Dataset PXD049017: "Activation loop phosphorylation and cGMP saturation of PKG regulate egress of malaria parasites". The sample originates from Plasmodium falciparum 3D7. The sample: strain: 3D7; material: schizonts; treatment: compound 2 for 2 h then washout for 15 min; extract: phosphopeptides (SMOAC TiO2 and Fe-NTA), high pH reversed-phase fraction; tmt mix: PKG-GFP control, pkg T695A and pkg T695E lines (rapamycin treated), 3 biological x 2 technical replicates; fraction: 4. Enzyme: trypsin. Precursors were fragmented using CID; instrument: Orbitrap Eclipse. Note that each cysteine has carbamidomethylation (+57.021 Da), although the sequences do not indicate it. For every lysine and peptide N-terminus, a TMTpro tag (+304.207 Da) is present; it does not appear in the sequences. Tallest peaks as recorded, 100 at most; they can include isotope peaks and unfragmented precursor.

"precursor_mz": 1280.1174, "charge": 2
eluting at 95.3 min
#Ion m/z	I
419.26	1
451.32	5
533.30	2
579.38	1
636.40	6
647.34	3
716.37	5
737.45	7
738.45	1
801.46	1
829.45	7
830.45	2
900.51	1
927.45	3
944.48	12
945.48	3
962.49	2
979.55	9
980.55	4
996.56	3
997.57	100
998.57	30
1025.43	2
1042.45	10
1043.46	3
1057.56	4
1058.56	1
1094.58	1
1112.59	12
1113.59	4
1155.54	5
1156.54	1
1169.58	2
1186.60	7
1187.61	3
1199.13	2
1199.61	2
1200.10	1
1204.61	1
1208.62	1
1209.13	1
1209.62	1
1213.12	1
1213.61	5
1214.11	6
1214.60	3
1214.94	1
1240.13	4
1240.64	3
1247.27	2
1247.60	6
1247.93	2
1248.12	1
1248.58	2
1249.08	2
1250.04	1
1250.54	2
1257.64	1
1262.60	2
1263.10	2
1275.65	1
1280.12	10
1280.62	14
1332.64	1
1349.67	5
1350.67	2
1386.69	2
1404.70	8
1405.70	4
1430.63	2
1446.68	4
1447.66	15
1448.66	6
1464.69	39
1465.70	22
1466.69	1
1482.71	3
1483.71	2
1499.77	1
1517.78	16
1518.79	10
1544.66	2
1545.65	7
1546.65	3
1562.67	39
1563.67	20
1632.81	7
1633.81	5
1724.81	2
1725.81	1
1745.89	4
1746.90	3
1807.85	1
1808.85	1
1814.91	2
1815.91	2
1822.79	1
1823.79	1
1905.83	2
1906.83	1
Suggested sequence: NNNS[Phospho]IDLEYDPYTGQK, probability 0.99
PTMs: phosphorylation on S4
Explained intensity: 83%
Bonds covered: 15 of 15
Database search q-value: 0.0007
Taxon: Plasmodium falciparum
Observed mass: 2558.220 Da
Stretches of unproven order: none
Assigned peaks:
419.26,b1
451.32,y1
533.30,b2
579.38,y2
636.40,y3
647.34,b3
716.37,b4-H3PO4
737.45,y4
738.45,y4 isotope
829.45,b5-H3PO4
830.45,b5-H3PO4 isotope
900.51,y5
944.48,b6-H3PO4
945.48,b6-H3PO4 isotope
979.55,y6-H2O
980.55,y6-H2O isotope
997.57,y6
998.57,y6 isotope
1025.43,b6-NH3
1042.45,b6
1043.46,b6 isotope
1057.56,b7-H3PO4
1058.56,b7-H3PO4 isotope
1094.58,y7-H2O
1112.59,y7
1113.59,y7 isotope
1155.54,b7
1156.54,b7 isotope
1186.60,b8-H3PO4
1187.61,b8-H3PO4 isotope
1257.64,y8-H2O
1275.65,y8
1280.12,precursor 2+
1280.62,precursor 2+ isotope
1349.67,b9-H3PO4
1350.67,b9-H3PO4 isotope
1386.69,y9-H2O
1404.70,y9
1405.70,y9 isotope
1464.69,b10-H3PO4
1465.70,b10-H3PO4 isotope
1466.69,b10-H3PO4 2nd isotope
1499.77,y10-H2O
1517.78,y10
1518.79,y10 isotope
1544.66,b10-H2O
1545.65,b10-NH3
1546.65,b10-NH3 isotope
1562.67,b10
1563.67,b10 isotope
1632.81,y11
1633.81,y11 isotope
1724.81,b12-H3PO4
1725.81,b12-H3PO4 isotope
1745.89,y12
1746.90,y12 isotope
1814.91,y13-H3PO4
1815.91,y13-H3PO4 isotope
1822.79,b12
1823.79,b12 isotope
1905.83,b13-H2O
1906.83,b13-H2O isotope